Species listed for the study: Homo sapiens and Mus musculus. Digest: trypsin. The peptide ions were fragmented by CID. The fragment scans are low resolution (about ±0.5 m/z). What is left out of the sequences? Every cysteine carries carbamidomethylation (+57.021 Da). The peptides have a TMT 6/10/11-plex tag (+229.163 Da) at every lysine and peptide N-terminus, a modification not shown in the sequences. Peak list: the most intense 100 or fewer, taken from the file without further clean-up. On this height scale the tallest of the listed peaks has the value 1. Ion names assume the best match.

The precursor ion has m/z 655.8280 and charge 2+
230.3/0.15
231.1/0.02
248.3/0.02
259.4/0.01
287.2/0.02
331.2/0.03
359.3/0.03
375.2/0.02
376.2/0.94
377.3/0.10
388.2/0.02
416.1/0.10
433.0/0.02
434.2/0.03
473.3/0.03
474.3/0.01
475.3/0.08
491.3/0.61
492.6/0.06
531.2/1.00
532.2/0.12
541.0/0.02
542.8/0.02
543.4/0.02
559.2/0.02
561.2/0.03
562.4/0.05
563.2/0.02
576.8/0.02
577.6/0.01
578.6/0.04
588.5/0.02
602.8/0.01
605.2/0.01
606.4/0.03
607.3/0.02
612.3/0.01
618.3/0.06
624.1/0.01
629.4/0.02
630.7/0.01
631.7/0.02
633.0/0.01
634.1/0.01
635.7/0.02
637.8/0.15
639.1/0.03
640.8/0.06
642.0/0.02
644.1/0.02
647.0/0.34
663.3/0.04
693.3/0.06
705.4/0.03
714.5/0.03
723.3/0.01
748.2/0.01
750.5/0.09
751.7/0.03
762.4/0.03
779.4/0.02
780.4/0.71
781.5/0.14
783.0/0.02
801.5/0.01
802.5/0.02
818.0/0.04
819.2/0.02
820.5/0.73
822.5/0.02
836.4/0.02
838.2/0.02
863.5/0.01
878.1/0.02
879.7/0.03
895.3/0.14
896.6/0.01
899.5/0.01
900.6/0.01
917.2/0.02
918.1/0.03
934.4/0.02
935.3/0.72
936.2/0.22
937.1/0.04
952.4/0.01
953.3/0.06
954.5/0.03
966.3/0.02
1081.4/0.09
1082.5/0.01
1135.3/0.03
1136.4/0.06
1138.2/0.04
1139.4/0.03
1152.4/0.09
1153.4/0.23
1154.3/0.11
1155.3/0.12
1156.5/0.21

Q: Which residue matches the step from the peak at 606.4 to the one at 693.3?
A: The step is 86.9; serine (S) has residue mass 87.0 and matches it.

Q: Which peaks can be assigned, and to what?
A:
| m/z | ion |
|---|---|
| 287.2 | b1 |
| 359.3 | y1-NH3 |
| 376.2 | y1 |
| 377.3 | y1 13C |
| 388.2 | a2 |
| 416.1 | b2 |
| 473.3 | y2-H2O |
| 491.3 | y2 |
| 531.2 | b3 |
| 532.2 | b3 13C |
| 606.4 | y3 |
| 618.3 | b4 |
| 647.0 | p-H2O++ |
| 693.3 | y4 |
| 705.4 | b5 |
| 762.4 | y5-H2O |
| 780.4 | y5 |
| 781.5 | y5 13C |
| 820.5 | b6 |
| 895.3 | y6 |
| 917.2 | b7-H2O |
| 935.3 | b7 |
| 936.2 | b7 13C |

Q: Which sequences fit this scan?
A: GEDSSDDK
Match confidence: confident, 99%

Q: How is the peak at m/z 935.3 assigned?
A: Peak at m/z 935.3, assigned b7: the first 7 residues (GEDSSDD), charge 1+.

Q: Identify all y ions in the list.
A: y1, y2, y3, y4, y5 and y6.